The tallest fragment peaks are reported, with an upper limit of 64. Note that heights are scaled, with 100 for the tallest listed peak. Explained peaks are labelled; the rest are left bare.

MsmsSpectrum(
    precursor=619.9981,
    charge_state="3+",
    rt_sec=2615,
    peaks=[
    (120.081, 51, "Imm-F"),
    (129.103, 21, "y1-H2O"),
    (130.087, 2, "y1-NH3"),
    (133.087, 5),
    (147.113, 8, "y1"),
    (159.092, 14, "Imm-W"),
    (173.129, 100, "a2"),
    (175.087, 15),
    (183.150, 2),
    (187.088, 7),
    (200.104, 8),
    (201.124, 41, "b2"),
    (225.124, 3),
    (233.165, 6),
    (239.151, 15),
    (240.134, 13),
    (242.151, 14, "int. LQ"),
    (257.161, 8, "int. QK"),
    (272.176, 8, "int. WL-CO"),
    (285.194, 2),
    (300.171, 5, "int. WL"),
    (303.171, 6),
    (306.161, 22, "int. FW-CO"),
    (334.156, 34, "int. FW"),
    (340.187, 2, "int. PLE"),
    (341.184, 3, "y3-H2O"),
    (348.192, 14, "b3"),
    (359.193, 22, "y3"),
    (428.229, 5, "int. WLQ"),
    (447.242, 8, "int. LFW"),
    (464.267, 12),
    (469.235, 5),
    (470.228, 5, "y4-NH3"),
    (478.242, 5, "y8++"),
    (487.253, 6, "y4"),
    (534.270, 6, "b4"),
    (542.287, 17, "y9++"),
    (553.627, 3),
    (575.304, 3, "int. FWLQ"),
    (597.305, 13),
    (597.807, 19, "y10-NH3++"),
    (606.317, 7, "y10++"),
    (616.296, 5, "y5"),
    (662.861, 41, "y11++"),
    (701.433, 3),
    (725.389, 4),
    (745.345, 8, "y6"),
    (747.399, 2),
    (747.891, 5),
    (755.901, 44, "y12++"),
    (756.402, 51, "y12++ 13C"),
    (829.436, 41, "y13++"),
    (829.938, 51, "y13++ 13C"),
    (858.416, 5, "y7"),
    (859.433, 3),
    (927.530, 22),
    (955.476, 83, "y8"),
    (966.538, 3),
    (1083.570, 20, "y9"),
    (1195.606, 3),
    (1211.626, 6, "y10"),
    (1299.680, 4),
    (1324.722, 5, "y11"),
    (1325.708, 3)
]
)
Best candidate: SLFWLQKPLEEQPDK (confident)
Mods: none
Chemical formula: C87H132N20O25
Calculated monoisotopic mass: 1856.9672 Da
Mass error: +2.8 ppm
Matched intensity: 83%
Bond coverage: 12 of 14
Organism: Homo sapiens
Residues the ladder does not order: S1-L2, P13-D14

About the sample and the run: The sample material stems from Homo sapiens. The proteins had been digested by trypsin. Ion dissociation was performed by HCD.